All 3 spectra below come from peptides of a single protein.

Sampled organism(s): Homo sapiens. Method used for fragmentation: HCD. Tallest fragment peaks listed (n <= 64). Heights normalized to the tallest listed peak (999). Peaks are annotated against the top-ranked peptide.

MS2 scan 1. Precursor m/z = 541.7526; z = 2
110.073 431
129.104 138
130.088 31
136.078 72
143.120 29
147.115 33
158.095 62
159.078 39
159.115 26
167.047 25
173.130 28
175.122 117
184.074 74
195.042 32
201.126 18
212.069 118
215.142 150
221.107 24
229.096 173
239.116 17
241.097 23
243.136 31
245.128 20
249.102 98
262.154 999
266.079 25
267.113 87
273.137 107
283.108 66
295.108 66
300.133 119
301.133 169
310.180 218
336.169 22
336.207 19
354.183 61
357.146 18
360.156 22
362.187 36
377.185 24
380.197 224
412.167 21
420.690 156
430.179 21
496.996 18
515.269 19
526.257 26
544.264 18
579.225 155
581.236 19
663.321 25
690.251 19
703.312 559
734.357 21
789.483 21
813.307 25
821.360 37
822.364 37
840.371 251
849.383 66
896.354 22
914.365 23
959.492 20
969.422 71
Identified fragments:
ion	m/z
imm. H	110.073
imm. Y	136.078
y1-NH3	158.095
y1	175.122
a2	215.142
int EH-CO	239.116
b2	243.136
y2-NH3	245.128
int EH-H2O	249.102
y2	262.154
int EH	267.113
int HY-CO	273.137
int HY	301.133
y3-NH3	360.156
b3-H2O	362.187
y3	377.185
b3	380.197
int EHY-H2O	412.167
y6(2+)	420.690
int EHY	430.179
int HYYD	579.225
y5	703.312
b6	821.360
y6-H2O	822.364
y6	840.371
y7	969.422
Leading candidate: IEHYYDSR (confident, 99%)

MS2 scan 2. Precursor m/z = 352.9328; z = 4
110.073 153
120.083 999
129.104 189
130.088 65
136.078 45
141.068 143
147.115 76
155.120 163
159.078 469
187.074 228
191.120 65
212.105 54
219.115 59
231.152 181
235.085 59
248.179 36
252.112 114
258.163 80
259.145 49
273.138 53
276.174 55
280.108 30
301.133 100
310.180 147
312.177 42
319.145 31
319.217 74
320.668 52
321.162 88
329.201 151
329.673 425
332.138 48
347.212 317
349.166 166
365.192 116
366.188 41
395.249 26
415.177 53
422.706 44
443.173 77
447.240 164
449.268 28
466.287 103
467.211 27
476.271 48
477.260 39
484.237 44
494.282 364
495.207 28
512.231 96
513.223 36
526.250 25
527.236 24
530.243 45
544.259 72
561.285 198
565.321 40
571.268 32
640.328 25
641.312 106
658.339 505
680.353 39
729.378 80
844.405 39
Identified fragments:
ion	m/z
imm. H	110.073
imm. F	120.083
y1-H2O	129.104
y1-NH3	130.088
imm. Y	136.078
y1	147.115
int AD-CO	159.078
int AD	187.074
int FA-CO	191.120
int PN	212.105
int FA	219.115
a2	248.179
int NH	252.112
b2-H2O	258.163
b2-NH3	259.145
int HY-CO	273.138
b2	276.174
int HY	301.133
y2	310.180
a3	319.217
y5-NH3(2+)	321.162
b3-H2O	329.201
y5(2+)	329.673
b3	347.212
int PNH	349.166
y6(2+)	365.192
int FAF	366.188
int NHY	415.177
y7(2+)	422.706
y3	447.240
a4	466.287
b4-H2O	476.271
b4-NH3	477.260
b4	494.282
int PNHY	512.231
y4-NH3	544.259
y4	561.285
b5	565.321
y5-NH3	641.312
y5	658.339
b6	680.353
y6	729.378
y7	844.405
Leading candidate: KFAFADAPNHYK (confident, 99%)

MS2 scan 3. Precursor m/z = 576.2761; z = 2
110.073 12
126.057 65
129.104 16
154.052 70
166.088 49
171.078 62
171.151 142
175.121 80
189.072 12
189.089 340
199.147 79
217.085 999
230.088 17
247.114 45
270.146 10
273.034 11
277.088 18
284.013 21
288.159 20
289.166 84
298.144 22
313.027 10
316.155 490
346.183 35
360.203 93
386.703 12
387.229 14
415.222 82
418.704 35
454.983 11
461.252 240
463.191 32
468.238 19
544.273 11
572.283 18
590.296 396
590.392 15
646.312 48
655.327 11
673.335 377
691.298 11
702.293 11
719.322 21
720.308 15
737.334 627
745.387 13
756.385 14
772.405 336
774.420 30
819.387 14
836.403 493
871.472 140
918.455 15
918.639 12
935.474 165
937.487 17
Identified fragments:
ion	m/z
int VV-CO	171.151
y1	175.121
a2	189.089
int VV	199.147
b2	217.085
int VM[+15.9949]	247.114
int M[+15.9949]E	277.088
a3	288.159
y2	289.166
b3-H2O	298.144
b3	316.155
int VVM[+15.9949]	346.183
y3	360.203
y7-CH4SO(2+)	386.703
a4	387.229
b4	415.222
y7(2+)	418.704
y4	461.252
y8(2+)	468.238
y5-H2O	572.283
y5	590.296
y6-CH4SO	673.335
y6-H2O	719.322
y6-NH3	720.308
y6	737.334
y7-CH4SO	772.405
y7	836.403
y8-CH4SO	871.472
y8-NH3	918.455
y8	935.474
Leading candidate: SEVVM[+15.9949]ETANR (confident, 99%)

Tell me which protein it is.
TBC1 domain family member 22A (TBC1D22A, Q8WUA7).

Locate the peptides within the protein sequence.
SEVVMETANR (91-100), IEHYYDSR (261-268), KFAFADAPNHYK (505-516).

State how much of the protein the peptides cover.
30 of its 517 residues (6%).